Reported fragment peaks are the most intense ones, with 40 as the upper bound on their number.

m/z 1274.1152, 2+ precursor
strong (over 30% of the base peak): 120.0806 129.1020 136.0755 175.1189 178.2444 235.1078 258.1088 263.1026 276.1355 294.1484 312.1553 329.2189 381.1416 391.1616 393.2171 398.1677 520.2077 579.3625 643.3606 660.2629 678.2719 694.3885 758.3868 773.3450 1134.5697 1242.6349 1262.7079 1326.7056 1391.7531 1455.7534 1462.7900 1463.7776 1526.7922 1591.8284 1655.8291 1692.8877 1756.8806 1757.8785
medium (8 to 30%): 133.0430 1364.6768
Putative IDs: {"DFQEGTLTEAEAQE(+14.02)LIDHIVM(+15.99)K": "80%"}
Observed mass: 2546.216 Da
Labelled peaks: {"120.0806": "imm F", "129.1020": "y1-H2O", "235.1078": "a2", "258.1088": "int QE", "263.1026": "b2", "276.1355": "y2-H2O", "294.1484": "y2", "329.2189": "y3-CH4SO", "391.1616": "b3", "393.2171": "y3", "520.2077": "b4", "579.3625": "y5-CH4SO", "643.3606": "y5", "660.2629": "b6-H2O", "678.2719": "b6", "694.3885": "y6-CH4SO", "758.3868": "y6", "773.3450": "b7-H2O", "1262.7079": "y11-CH4SO", "1326.7056": "y11", "1391.7531": "y12-CH4SO", "1455.7534": "y12", "1462.7900": "y13-CH4SO", "1526.7922": "y13", "1591.8284": "y14-CH4SO", "1655.8291": "y14", "1692.8877": "y15-CH4SO", "1756.8806": "y15", "1757.8785": "y15+i"}

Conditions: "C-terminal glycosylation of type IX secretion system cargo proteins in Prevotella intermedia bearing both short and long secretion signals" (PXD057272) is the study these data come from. Derived from Prevotella intermedia ATCC 25611 = DSM 20706. Sample conditions: strain: ATCC 25611; medium: brain-heart infusion and tryptic soy broth with hemin, vitamin K and cysteine; time: 24 h growth. Digested with trypsin. Instrument used: Orbitrap Fusion Lumos.